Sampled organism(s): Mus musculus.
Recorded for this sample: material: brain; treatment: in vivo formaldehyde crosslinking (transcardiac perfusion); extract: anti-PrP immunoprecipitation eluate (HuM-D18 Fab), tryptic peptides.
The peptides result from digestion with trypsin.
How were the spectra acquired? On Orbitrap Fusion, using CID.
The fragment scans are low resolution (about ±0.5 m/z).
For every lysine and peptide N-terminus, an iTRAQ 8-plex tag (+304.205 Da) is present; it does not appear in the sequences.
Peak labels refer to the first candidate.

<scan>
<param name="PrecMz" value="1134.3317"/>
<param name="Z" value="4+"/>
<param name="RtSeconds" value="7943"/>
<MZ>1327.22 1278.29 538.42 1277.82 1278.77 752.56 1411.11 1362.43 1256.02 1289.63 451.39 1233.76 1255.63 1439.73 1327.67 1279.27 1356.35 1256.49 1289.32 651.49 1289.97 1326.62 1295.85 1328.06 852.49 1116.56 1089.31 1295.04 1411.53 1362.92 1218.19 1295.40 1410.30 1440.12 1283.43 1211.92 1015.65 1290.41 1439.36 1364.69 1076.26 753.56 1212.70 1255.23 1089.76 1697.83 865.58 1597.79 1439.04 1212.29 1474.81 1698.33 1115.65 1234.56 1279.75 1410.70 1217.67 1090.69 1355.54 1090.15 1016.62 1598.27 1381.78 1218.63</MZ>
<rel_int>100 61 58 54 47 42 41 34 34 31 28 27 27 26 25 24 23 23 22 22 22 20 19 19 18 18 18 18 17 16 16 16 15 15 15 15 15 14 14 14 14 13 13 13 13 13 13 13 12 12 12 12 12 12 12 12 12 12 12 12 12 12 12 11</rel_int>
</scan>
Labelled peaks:
451.39 y1
538.42 y2
651.49 y3
752.56 y4
753.56 y4 M+1
865.58 y5
1015.65 b7-H2O
1364.69 b20++
1597.79 b24++
1697.83 b26++
Rank 1: VDN(deam)ALQSGN(deam)SQESVTEQDSKDSTYSLSSTLTLSK
How sure: very low, 15%
Lower-ranked matches: VDN(deam)ALQSGNSQ(deam)ESVTEQDSKDSTYSLSSTLTLSK (very low, 15%); VDN(deam)ALQSGNSQESVTEQ(deam)DSKDSTYSLSSTLTLSK (very low, 15%); VDNALQ(deam)SGN(deam)SQESVTEQDSKDSTYSLSSTLTLSK (very low, 10%); anything else (low, 45%)
Localization is not certain.